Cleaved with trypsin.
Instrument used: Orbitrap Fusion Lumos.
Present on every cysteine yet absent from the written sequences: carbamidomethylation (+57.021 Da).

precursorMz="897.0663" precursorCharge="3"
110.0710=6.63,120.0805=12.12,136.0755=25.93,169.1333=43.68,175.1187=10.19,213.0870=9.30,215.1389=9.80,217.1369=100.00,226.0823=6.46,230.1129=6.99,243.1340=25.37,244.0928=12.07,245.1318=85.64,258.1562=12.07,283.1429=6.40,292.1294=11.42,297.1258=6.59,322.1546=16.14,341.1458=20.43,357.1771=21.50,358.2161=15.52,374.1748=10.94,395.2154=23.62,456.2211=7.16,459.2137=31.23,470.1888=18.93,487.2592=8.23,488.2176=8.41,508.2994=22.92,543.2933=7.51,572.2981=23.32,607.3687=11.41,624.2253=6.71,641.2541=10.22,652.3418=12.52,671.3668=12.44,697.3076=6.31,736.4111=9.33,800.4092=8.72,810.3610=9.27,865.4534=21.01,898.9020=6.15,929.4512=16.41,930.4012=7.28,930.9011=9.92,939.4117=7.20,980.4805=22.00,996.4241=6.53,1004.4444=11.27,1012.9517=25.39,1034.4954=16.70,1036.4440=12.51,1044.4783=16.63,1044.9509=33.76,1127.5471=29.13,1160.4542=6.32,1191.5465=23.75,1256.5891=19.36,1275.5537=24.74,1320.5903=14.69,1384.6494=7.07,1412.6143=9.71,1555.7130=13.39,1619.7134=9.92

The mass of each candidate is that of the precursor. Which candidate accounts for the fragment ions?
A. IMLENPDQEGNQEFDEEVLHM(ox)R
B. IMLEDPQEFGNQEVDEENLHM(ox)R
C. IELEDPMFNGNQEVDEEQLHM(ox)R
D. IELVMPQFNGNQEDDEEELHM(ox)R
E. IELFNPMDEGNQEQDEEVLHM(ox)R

Answer: A

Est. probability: 0.99
Fragment assignments: H immonium = 110.0710, F immonium = 120.0805, y1 = 175.1187, int(PD) = 213.0870, int(LE-CO) = 215.1389, a2 = 217.1369, int(EN-H2O) = 226.0823, y3^2 = 230.1129, int(LE) = 243.1340, int(EN) = 244.0928, b2 = 245.1318, y2-CH4SO = 258.1562, y2 = 322.1546, int(ENP) = 341.1458, int(LEN) = 357.1771, b3 = 358.2161, int(MLE) = 374.1748, y3-CH4SO = 395.2154, y7-H2O^2 = 456.2211, y3 = 459.2137, int(PDQE) = 470.1888, b4 = 487.2592, int(MLEN) = 488.2176, y4-CH4SO = 508.2994, y4 = 572.2981, y5-CH4SO = 607.3687, int(PDQEGN) = 641.2541, y5 = 671.3668, y6-CH4SO = 736.4111, y6 = 800.4092, y13^2 = 810.3610, y7-CH4SO = 865.4534, y7 = 929.4512, y15-NH3^2 = 930.4012, y15-NH3^2 13C = 930.9011, y8-CH4SO = 980.4805, y16^2 = 996.4241, y17-CH4SO^2 = 1012.9517, y17-NH3^2 = 1036.4440, y8 = 1044.4783, y17^2 = 1044.9509, y9-CH4SO = 1127.5471, y9 = 1191.5465, y10-CH4SO = 1256.5891, y10 = 1320.5903, y11-CH4SO = 1384.6494, y13-CH4SO = 1555.7130, y13 = 1619.7134